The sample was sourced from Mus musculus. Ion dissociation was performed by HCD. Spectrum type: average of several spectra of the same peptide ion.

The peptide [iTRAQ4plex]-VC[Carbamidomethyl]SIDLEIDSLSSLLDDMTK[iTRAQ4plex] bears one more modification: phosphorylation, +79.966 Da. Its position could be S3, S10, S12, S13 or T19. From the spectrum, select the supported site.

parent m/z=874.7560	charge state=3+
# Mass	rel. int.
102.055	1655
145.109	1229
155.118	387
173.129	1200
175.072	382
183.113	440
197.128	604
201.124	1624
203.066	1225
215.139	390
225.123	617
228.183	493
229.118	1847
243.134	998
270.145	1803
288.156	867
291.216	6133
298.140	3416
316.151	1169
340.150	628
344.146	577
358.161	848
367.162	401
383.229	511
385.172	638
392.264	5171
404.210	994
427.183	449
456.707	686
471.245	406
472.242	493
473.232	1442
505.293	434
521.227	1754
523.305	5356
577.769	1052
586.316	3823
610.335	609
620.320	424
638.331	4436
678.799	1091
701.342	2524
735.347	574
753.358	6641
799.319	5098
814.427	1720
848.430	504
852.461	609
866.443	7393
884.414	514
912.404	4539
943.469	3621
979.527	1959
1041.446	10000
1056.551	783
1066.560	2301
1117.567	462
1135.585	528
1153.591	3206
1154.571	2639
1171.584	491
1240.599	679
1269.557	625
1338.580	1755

It is S3, and not S10, that fits b5 at 799.319, b6 at 912.404 and b7 at 1041.446. Localization to S3 is in line with b5 at 799.319, b6 at 912.404 and b7 at 1041.446; localization to S12 is not. S3, not S13, is consistent with b5 at 799.319, b6 at 912.404 and b7 at 1041.446. The modification is assigned to S3: [iTRAQ4plex]-VC[Carbamidomethyl]S[Phospho]IDLEIDSLSSLLDDMTK[iTRAQ4plex].

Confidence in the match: 0.99
Fragment annotation: 102.055 (immonium E), 145.109 (whole tag), 173.129 (internal SL-CO), 175.072 (internal SS), 183.113 (internal SL-H2O), 201.124 (internal SL), 203.066 (internal DS), 215.139 (internal LE-CO), 225.123 (internal LE-H2O), 229.118 (internal ID), 243.134 (internal LE), 270.145 (internal SLS-H2O), 288.156 (internal SLS), 291.216 (y1), 298.140 (internal IDS-H2O), 316.151 (internal IDS), 340.150 (internal DLE-H2O), 344.146 (internal LDD), 358.161 (internal DLE), 392.264 (y2), 404.210 (b2), 471.245 (internal IDLE), 473.232 (b3-H3PO4), 505.293 (y3-H2O), 523.305 (y3), 586.316 (b4-H3PO4), 620.320 (y4-H2O), 638.331 (y4), 701.342 (b5-H3PO4), 735.347 (y5-H2O), 753.358 (y5), 799.319 (b5), 814.427 (b6-H3PO4), 848.430 (y6-H2O), 866.443 (y6), 884.414 (a6), 912.404 (b6), 943.469 (b7-H3PO4), 979.527 (y7), 1041.446 (b7), 1056.551 (b8-H3PO4), 1066.560 (y8), 1135.585 (y9-H2O), 1153.591 (y9), 1171.584 (b9-H3PO4), 1269.557 (b9), 1338.580 (b10-H2O)